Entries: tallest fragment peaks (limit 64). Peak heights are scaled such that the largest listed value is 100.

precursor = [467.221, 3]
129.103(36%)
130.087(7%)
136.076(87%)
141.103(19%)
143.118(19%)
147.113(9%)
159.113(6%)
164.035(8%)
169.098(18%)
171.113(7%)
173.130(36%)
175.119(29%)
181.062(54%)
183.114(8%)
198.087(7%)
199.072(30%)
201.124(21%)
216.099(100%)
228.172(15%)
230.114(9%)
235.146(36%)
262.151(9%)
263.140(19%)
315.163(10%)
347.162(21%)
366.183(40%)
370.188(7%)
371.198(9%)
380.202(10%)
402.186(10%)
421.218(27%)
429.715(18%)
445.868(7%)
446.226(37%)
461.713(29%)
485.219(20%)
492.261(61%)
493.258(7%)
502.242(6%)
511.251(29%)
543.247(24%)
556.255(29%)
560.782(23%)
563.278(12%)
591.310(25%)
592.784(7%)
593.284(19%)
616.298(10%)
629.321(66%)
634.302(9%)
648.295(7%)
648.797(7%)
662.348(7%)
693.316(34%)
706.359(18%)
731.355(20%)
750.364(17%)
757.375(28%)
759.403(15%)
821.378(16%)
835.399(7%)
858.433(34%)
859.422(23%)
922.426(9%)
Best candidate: SQVYTQHAYM[+15.9949]R [very high]
Modified residues: oxidation on M10
Elemental formula: C60H90N18O19S
Bonds covered: 8 of 10
Peak labels:
216.099: b(2)
136.076: imm Y
629.321: y(5)-CH4SO
492.261: y(4)-CH4SO
693.316: y(5)
199.072: b(2)-NH3
461.713: y(7)²⁺
175.119: y(1)
511.251: y(8)-CH4SO²⁺
556.255: y(4)
757.375: y(6)-CH4SO
421.218: y(3)-CH4SO
543.247: y(8)²⁺
560.782: y(9)-CH4SO²⁺
347.162: y(5)²⁺
485.219: y(3)
429.715: y(7)-CH4SO²⁺
821.378: y(6)
315.163: b(3)
922.426: y(7)
648.797: y(10)-NH3²⁺ M+1
592.784: y(9)²⁺
648.295: y(10)-NH3²⁺
198.087: b(2)-H2O

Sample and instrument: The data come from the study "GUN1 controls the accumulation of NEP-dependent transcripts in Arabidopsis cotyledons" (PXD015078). The sample under study is from Arabidopsis thaliana. The sample: strain: Col-0; genotype: wild type; material: seedlings (cotyledons); treatment: lincomycin; time: 6 days after sowing; extract: soluble protein fraction. The digest was prepared with trypsin. The data come from Q Exactive.